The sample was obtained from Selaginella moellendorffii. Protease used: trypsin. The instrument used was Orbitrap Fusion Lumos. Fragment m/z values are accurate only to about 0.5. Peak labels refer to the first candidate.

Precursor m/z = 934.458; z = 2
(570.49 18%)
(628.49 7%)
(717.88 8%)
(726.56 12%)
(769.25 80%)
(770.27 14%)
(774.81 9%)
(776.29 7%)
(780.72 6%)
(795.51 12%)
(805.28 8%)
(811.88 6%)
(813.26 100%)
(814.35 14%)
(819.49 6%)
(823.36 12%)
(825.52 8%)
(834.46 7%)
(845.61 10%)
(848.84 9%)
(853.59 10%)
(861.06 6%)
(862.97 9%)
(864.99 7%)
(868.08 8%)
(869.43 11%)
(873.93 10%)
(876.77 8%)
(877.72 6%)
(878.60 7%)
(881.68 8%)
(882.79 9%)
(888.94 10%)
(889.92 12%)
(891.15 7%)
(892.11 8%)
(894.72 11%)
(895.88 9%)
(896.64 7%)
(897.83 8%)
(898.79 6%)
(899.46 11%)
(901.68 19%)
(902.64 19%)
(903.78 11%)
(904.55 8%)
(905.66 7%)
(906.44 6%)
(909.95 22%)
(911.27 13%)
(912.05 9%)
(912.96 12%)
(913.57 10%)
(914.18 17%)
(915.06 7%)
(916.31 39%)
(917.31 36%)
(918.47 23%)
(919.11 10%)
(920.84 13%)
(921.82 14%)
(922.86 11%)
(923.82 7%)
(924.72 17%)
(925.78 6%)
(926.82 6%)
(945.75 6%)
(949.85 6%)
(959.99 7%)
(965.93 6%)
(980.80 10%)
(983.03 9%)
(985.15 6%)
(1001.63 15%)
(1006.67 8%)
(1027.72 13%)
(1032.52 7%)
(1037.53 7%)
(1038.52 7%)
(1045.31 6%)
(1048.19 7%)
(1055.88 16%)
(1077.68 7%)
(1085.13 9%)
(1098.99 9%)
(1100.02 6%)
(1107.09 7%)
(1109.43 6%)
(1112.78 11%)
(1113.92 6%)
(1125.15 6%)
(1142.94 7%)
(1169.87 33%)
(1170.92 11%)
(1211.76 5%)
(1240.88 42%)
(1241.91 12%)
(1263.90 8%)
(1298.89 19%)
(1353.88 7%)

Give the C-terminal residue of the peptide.
K = lysine.

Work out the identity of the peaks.
y4 at 570.49, y6 +GV at 726.56, y10 at 1112.78, y11 +G at 1169.87, y12 +A at 1240.88, y13 +I at 1353.88, y16^2 +PSS at 813.26, y17^2 +A at 848.84, b7 at 628.49, b13 at 1142.94, b15 +GV at 1298.89, b11-H2O at 924.72, b10-H2O or y7-H2O at 795.51, y9 or b12 at 1055.88, y10 isotope at 1113.92, y11 isotope at 1170.92, y12 isotope at 1241.91

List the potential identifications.
DGAPSSIAGGEISGVYLM(ox)K
Assignment confidence: 0.99
Also possible: -

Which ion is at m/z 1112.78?
m/z 1112.78, ion y10, the last 10 residues (GEISGVYLMK), charge 1+.

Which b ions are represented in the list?
b7, b13 and b15.

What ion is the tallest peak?
That's y16^2 at m/z 813.26, in other words the last 16 residues (PSSIAGGEISGVYLMK), charge 2+.

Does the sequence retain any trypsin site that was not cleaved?
No missed sites.